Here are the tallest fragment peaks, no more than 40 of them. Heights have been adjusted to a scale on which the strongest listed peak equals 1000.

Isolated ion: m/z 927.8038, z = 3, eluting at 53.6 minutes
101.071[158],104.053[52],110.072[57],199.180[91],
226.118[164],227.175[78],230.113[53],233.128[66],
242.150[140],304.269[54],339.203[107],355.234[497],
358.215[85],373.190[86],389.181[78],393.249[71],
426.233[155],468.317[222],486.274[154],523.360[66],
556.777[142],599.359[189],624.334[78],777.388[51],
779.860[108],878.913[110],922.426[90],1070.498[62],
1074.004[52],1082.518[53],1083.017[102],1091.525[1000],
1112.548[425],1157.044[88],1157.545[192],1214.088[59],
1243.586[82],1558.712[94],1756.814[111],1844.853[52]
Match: ILQLMPQLSPTPSMMPSPNSHAAGFK at M+1 (prob. 90%)
Modifications: none
Matched intensity: 87%
Cleavages seen: 9 of 25
Residues the ladder does not order: P6-L8, P10-T11, P12-M14, P16-K26
Assigned peaks:
101.071[158] = immonium Q,104.053[52] = immonium M,110.072[57] = immonium H,199.180[91] = a2,
226.118[164] = internal-PQ,227.175[78] = b2,230.113[53] = unassigned,233.128[66] = unassigned,
242.150[140] = internal-LQ,304.269[54] = unassigned,339.203[107] = internal-PQL,355.234[497] = b3,
358.215[85] = unassigned,373.190[86] = internal-QLM,389.181[78] = unassigned,393.249[71] = unassigned,
426.233[155] = internal-PQLS,468.317[222] = b4,486.274[154] = internal-LQLM,523.360[66] = unassigned,
556.777[142] = y11 2+,599.359[189] = b5,624.334[78] = internal-PQLSPT,777.388[51] = unassigned,
779.860[108] = y15 2+,878.913[110] = y17 2+,922.426[90] = y18 2+,1070.498[62] = unassigned,
1074.004[52] = unassigned,1082.518[53] = y21-H2O 2+,1083.017[102] = y21-NH3 2+,1091.525[1000] = y21 2+,
1112.548[425] = y11,1157.044[88] = y22 2+,1157.545[192] = y22 2+ 13C,1214.088[59] = unassigned,
1243.586[82] = y12,1558.712[94] = y15,1756.814[111] = y17,1844.853[52] = unassigned

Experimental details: Sample: Homo sapiens. Conditions of this sample: strain: U2OS; material: cells; extract: SUMO-modified peptides enriched; method: Q Exactive HF, fractionated; fraction: fraction 6. Proteolysis: trypsin. Fragmentation technique: HCD.